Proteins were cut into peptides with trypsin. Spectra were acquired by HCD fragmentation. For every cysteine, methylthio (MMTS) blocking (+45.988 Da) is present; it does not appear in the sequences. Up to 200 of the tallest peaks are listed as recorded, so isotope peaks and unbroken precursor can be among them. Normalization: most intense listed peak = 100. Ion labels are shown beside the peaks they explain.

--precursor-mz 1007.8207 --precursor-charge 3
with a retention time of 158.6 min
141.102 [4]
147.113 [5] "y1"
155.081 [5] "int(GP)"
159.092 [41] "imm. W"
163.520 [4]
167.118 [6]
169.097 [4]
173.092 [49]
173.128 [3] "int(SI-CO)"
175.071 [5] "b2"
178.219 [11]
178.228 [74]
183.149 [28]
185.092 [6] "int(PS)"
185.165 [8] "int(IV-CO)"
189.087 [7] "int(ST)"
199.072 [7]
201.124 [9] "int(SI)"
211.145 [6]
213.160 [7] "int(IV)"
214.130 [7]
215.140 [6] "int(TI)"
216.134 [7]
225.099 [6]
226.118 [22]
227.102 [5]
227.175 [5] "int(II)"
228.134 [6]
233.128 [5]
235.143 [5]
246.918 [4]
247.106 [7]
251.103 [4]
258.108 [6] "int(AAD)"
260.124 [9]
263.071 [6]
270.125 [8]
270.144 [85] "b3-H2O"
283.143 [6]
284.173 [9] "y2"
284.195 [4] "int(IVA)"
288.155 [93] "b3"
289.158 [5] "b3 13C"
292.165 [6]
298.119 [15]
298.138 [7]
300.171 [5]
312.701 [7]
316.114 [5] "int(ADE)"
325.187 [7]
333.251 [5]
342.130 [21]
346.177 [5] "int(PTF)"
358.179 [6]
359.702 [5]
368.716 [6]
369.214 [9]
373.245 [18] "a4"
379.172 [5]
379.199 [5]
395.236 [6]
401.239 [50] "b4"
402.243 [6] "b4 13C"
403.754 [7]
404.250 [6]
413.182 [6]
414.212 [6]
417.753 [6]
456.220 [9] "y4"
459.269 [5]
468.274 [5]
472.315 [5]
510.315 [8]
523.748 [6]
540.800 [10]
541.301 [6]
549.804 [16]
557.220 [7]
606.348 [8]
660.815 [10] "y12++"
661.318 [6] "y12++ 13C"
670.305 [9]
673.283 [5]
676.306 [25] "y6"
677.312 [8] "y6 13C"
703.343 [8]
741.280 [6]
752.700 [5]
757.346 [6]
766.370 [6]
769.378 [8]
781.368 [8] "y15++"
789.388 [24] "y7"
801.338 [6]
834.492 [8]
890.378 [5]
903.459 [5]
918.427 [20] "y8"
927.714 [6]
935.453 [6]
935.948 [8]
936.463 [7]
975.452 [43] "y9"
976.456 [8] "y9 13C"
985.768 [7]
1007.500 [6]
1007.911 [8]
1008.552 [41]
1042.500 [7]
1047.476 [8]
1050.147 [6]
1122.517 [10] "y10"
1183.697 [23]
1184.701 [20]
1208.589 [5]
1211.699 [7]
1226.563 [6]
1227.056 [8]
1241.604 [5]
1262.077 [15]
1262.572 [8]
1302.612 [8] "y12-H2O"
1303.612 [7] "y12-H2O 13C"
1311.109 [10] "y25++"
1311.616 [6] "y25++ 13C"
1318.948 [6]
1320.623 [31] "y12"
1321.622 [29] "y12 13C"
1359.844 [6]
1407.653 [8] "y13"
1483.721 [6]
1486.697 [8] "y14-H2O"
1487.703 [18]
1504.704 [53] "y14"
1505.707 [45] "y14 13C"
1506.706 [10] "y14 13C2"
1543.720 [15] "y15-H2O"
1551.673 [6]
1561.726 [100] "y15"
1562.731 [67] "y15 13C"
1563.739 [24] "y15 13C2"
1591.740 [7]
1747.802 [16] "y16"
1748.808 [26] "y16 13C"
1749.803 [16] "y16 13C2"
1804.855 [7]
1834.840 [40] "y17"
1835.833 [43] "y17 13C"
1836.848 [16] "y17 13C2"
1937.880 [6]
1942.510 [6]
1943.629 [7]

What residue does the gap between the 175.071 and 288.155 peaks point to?
gap=113.084; residue=leucine or isoleucine (L/I); residue mass=113.084

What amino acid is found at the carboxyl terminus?
Lysine (K).

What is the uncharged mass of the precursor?
3020.440 Da = 3 × (m/z − 1.00728).

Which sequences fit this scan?
1. SSIIVAADESTISWGPSPTFGELGYGDHK	almost certain, 99%